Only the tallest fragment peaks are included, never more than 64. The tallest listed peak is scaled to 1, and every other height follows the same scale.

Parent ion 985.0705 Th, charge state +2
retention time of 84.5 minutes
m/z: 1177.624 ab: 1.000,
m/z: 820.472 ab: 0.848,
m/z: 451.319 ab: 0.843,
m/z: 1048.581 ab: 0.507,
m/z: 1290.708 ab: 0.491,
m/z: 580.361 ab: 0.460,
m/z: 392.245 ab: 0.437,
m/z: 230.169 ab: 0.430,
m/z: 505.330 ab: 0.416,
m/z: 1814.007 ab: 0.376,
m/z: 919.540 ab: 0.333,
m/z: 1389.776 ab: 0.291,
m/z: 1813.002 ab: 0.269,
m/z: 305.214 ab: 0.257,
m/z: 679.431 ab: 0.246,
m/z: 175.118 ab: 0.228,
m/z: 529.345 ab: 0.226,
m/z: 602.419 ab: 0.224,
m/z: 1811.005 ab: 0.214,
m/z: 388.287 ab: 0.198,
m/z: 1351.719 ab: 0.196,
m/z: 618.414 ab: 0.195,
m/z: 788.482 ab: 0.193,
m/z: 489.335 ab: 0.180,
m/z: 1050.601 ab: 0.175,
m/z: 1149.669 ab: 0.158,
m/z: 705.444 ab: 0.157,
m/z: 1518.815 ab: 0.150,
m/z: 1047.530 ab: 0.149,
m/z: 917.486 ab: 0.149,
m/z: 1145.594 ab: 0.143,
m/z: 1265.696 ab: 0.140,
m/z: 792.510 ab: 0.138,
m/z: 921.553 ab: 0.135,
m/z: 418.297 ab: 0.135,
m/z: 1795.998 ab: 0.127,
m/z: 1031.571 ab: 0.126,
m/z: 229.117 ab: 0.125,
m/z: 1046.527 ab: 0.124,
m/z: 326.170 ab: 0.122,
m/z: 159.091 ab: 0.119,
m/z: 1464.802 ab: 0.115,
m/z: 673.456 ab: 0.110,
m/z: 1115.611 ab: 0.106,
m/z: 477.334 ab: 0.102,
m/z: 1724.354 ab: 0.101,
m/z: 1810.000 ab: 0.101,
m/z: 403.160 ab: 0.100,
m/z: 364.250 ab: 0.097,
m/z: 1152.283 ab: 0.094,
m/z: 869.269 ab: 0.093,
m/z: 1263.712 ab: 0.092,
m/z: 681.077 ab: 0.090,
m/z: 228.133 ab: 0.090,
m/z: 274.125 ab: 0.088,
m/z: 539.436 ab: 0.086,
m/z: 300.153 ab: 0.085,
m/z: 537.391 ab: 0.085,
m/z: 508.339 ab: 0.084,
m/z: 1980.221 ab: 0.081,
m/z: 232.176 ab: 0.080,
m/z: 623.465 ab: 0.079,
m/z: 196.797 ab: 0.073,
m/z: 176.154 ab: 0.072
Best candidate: (+304.21)-SLLSDVEELVEK(+304.21), probability 0.99
Mods: a TMTpro tag on the N-terminus and a TMTpro tag on K12 | Calculated monoisotopic mass: 1968.1276 Da | Organism: Homo sapiens | Residues the ladder does not order: none
Assigned peaks:
- internal VE, 229.117
- whole tag, 305.214
- a1, 364.250
- b1, 392.245
- y1, 451.319
- a2, 477.334
- b2, 505.330
- y2, 580.361
- b3, 618.414
- y3, 679.431
- b4, 705.444
- y4, 792.510
- b5, 820.472
- b6, 919.540
- y5, 921.553
- b7, 1048.581
- y6, 1050.601
- y7, 1149.669
- b8, 1177.624
- b9, 1290.708
- y9, 1351.719
- b10, 1389.776
- y10, 1464.802
- b11, 1518.815

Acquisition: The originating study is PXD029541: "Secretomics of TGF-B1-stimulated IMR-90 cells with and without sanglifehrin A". Sample species: Homo sapiens. Sample conditions: strain: IMR-90; material: lung fibroblast culture supernatant (secretome); method: TMT multiplexed, Orbitrap Fusion Lumos; extract: tryptic peptides. Protease used: trypsin.